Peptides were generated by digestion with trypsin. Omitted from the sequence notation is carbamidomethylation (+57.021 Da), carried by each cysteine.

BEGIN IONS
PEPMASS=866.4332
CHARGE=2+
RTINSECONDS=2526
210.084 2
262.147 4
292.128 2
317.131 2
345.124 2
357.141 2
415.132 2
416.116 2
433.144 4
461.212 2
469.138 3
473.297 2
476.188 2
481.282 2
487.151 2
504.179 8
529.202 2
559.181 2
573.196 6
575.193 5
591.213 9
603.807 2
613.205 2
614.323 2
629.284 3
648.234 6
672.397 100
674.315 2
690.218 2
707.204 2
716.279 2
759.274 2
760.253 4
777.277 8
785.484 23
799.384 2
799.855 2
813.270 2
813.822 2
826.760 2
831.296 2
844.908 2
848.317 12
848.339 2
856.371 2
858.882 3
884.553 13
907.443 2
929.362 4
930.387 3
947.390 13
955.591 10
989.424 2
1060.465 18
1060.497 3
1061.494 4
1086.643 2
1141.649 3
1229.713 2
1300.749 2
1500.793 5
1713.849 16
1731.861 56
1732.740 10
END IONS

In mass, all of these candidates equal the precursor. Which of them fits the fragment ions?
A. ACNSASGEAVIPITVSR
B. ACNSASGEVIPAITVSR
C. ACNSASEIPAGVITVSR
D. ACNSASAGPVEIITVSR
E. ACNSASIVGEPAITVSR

Best fit: A

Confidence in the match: 0.99
Fragment annotation:
262.147,y2
415.132,b4-H2O
416.116,b4-NH3
433.144,b4
476.188,a5
487.151,b5-NH3
504.179,b5
573.196,b6-H2O
591.213,b6
648.234,b7
672.397,y6
759.274,b8-H2O
760.253,b8-NH3
777.277,b8
785.484,y7
831.296,b9-NH3
848.317,b9
884.553,y8
929.362,b10-H2O
947.390,b10
955.591,y9
1060.465,b11
1141.649,y11
1500.793,y15
1731.861,p